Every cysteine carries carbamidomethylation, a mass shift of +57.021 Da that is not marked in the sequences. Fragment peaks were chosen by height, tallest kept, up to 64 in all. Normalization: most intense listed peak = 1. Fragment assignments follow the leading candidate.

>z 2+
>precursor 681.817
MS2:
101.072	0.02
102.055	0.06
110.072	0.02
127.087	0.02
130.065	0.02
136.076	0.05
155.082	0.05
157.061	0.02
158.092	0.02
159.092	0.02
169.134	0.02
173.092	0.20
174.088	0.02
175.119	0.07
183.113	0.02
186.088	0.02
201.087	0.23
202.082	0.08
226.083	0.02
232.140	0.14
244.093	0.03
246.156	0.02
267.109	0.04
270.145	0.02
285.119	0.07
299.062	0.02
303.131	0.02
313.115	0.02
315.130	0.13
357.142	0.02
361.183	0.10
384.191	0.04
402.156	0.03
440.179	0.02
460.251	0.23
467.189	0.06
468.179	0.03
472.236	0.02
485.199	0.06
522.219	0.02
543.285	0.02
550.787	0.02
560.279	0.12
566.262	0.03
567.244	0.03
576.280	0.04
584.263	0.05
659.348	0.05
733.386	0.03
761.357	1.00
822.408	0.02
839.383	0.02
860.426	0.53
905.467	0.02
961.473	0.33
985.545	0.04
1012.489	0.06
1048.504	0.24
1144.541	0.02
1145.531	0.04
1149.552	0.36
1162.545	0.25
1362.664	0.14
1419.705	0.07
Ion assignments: 175.119 -> y1 +R, 232.140 -> y2 +G, 361.183 -> y3 +E, 460.251 -> y4 +V, 761.357 -> y6 +WD, 860.426 -> y7 +V, 961.473 -> y8 +T, 1048.504 -> y9 +S, 1162.545 -> y10 +N, 201.087 -> b2 +AE, 315.130 -> b3 +N, 158.092 -> y1-NH3, 472.236 -> y8-H2O++, 1144.541 -> y10-H2O, 1145.531 -> y10-NH3, 485.199 -> b5-H2O, 584.263 -> b6-H2O, 173.092 -> a2, 174.088 -> internal-NS-CO, 202.082 -> internal-NS, 226.083 -> internal-EN-H2O, 244.093 -> internal-EN, 285.119 -> internal-NST-H2O, 303.131 -> internal-NST, 102.055 -> imm(E), 159.092 -> imm(W)
Shortlist:
1. AENSTVWDVEGR [99%]
Modified residues: none
Calculated monoisotopic mass: 1361.6212 Da
Bond coverage: 9 of 11
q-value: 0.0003
Observed mass: 1361.619 Da

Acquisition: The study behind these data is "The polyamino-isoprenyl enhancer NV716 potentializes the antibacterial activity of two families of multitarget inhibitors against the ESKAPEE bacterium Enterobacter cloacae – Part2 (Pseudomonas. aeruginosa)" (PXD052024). The sample was sourced from Pseudomonas aeruginosa BWHPSA046. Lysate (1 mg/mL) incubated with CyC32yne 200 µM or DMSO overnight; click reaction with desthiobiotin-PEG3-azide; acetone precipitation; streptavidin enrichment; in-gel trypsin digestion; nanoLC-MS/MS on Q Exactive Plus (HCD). Recorded for this sample: strain: PAO1; material: total cell lysate; extract: streptavidin enrichment of desthiobiotin-clicked proteins. The peptides result from digestion with trypsin. The instrument in this experiment was Q Exactive Plus. Processing: isotope clusters collapsed and converted to charge 1; other peaks left as measured.